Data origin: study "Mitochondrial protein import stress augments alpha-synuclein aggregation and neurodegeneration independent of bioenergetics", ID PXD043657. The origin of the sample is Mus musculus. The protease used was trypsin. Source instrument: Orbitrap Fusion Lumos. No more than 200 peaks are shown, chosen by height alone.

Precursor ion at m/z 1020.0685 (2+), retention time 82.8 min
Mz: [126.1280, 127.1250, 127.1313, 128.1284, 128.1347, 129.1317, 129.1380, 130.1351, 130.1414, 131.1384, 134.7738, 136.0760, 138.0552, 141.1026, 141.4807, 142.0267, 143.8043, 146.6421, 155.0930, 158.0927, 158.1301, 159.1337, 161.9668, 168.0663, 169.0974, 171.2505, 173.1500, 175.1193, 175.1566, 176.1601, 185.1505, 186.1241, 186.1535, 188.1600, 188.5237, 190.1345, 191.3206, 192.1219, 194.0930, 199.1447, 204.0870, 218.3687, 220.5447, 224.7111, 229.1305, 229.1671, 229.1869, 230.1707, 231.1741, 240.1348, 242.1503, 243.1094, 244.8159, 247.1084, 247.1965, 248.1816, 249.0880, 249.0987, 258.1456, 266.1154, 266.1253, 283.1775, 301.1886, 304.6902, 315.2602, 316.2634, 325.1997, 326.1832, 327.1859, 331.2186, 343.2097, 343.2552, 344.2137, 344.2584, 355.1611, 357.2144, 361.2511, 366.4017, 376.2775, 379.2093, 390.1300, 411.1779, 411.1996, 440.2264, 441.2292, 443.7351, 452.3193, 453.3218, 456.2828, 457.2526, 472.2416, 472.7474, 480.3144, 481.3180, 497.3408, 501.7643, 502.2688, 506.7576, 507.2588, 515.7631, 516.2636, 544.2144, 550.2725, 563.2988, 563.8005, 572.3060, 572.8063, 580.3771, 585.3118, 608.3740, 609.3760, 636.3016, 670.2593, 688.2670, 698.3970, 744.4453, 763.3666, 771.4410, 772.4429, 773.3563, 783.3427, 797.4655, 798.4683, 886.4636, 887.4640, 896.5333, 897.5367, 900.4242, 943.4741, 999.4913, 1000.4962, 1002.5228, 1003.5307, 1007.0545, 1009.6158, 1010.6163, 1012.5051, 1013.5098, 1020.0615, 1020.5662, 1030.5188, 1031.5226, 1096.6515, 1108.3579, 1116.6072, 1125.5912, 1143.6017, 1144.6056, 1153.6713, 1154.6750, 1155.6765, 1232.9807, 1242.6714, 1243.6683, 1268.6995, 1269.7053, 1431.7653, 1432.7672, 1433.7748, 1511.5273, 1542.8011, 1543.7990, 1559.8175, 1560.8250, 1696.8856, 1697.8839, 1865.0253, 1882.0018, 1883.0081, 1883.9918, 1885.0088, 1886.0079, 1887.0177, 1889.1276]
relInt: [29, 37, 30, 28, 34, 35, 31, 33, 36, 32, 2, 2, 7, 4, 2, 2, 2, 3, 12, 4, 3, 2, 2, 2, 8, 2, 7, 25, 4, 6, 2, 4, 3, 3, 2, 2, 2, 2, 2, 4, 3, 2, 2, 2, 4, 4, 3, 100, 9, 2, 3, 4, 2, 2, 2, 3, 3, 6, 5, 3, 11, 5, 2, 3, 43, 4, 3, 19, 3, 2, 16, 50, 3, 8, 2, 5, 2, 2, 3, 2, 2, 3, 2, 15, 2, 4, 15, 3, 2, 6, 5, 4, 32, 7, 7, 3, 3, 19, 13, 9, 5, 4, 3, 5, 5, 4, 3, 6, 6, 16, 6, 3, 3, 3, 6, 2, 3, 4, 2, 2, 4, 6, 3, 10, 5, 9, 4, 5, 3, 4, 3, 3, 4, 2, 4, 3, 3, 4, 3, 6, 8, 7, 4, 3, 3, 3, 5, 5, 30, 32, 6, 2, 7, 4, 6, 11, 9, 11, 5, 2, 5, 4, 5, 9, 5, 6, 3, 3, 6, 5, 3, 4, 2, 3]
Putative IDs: {"(tmt)-LHQYDGSIVVIQNPAR": "99%"}
PTMs: a TMT 6/10/11-plex tag on the N-terminus | Elemental formula: C88[13C]4H148N25[15N]O26 | Calculated monoisotopic mass: 2038.1163 Da | Mass error: +3.0 ppm | Explained intensity: 77% | Bond coverage: 14 of 15 | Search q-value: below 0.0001 | Protein: Cell adhesion molecule 4 (Cadm4, Q8R464) | Position in protein: 46-61 | Order taken from the database: P14-A15
Ion assignments: 126.1280 = reporter ion, 127.1250 = reporter ion, 127.1313 = reporter ion, 128.1284 = reporter ion, 128.1347 = reporter ion, 129.1317 = reporter ion, 129.1380 = reporter ion, 130.1351 = reporter ion, 130.1414 = reporter ion, 131.1384 = reporter ion, 136.0760 = immonium Y, 141.1026 = internal PA-CO, 158.0927 = y1-NH3, 169.0974 = internal PA, 175.1193 = y1, 199.1447 = internal VV, 229.1305 = y2-NH3, 230.1707 = tag ion, 231.1741 = tag ion 13C, 240.1348 = internal GSI-H2O, 242.1503 = internal IQ, 243.1094 = internal QN, 258.1456 = internal GSI, 266.1253 = internal HQ, 315.2602 = a1, 316.2634 = a1 13C, 325.1997 = y3-H2O, 326.1832 = y3-NH3, 327.1859 = y3-NH3 13C, 343.2097 = y3, 343.2552 = b1, 344.2137 = y3 13C, 344.2584 = b1 13C, 357.2144 = internal GSIV, 411.1996 = internal QNPA, 440.2264 = y4-NH3, 441.2292 = y4-NH3 13C, 452.3193 = a2, 453.3218 = a2 13C, 457.2526 = y4, 480.3144 = b2, 481.3180 = b2 13C, 544.2144 = internal HQYD, 563.2988 = b8-H2O²⁺, 563.8005 = b8-H2O²⁺ 13C, 572.3060 = b8²⁺, 572.8063 = b8²⁺ 13C, 580.3771 = a3, 585.3118 = y5, 608.3740 = b3, 609.3760 = b3 13C, 698.3970 = y6, 771.4410 = b4, 772.4429 = b4 13C, 797.4655 = y7, 798.4683 = y7 13C, 886.4636 = b5, 887.4640 = b5 13C, 896.5333 = y8, 897.5367 = y8 13C, 1002.5228 = a7, 1003.5307 = a7 13C, 1009.6158 = y9, 1010.6163 = y9 13C, 1012.5051 = b7-H2O, 1013.5098 = b7-H2O 13C, 1020.0615 = p²⁺, 1020.5662 = p²⁺ 13C, 1030.5188 = b7, 1031.5226 = b7 13C, 1096.6515 = y10, 1125.5912 = b8-H2O, 1143.6017 = b8, 1144.6056 = b8 13C, 1153.6713 = y11, 1154.6750 = y11 13C, 1155.6765 = y11 13C2, 1242.6714 = b9, 1243.6683 = b9 13C, 1268.6995 = y12, 1431.7653 = y13, 1432.7672 = y13 13C, 1433.7748 = y13 13C2, 1542.8011 = y14-NH3, 1543.7990 = y14-NH3 13C, 1559.8175 = y14, 1560.8250 = y14 13C, 1696.8856 = y15, 1697.8839 = y15 13C, 1865.0253 = b15